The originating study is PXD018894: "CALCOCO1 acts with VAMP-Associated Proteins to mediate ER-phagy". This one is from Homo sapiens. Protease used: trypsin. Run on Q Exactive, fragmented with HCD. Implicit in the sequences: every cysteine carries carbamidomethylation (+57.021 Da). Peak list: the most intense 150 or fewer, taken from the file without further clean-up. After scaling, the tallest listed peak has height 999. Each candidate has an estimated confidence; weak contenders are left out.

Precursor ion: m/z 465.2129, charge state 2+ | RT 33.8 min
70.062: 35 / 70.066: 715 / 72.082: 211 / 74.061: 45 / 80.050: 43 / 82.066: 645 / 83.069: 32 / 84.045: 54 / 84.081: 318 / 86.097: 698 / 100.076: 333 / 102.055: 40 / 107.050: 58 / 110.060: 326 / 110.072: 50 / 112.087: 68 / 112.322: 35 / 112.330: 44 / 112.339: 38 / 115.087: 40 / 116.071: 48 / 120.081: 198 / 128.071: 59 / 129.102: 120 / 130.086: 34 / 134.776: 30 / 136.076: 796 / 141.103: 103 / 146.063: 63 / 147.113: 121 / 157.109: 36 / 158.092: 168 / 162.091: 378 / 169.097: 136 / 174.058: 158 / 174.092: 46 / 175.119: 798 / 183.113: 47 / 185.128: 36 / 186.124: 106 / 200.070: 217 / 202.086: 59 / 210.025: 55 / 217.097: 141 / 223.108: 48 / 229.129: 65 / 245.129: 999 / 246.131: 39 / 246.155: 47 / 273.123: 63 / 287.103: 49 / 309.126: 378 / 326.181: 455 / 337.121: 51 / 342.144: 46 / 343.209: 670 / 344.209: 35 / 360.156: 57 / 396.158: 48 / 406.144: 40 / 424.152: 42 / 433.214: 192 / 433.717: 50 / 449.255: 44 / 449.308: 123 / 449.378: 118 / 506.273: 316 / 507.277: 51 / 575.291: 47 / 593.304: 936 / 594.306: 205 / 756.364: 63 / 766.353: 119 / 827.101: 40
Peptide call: [Delta:H(2)C(2)]-M[Oxidation]YSYPAR, fairly high
Calculated mass: 928.4113 Da
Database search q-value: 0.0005
Interpreted peaks: 70.066 = imm. P; 112.087 = imm. R-NH3; 136.076 = imm. Y; 141.103 = int. PA-CO; 146.063 = a1; 157.109 = y1-H2O; 158.092 = y1-NH3; 169.097 = int. PA; 174.058 = b1; 175.119 = y1; 229.129 = y2-NH3; 245.129 = y4-NH3++; 246.155 = y2; 273.123 = b2-CH4SO; 309.126 = a2; 326.181 = y3-NH3; 337.121 = b2; 343.209 = y3; 344.209 = y3 iso1; 360.156 = b3-CH4SO; 396.158 = a3; 406.144 = b3-H2O; 424.152 = b3; 433.214 = prec-CH4SO++; 433.717 = prec-CH4SO++ iso1; 506.273 = y4; 507.277 = y4 iso1; 575.291 = y5-H2O; 593.304 = y5; 594.306 = y5 iso1; 756.364 = y6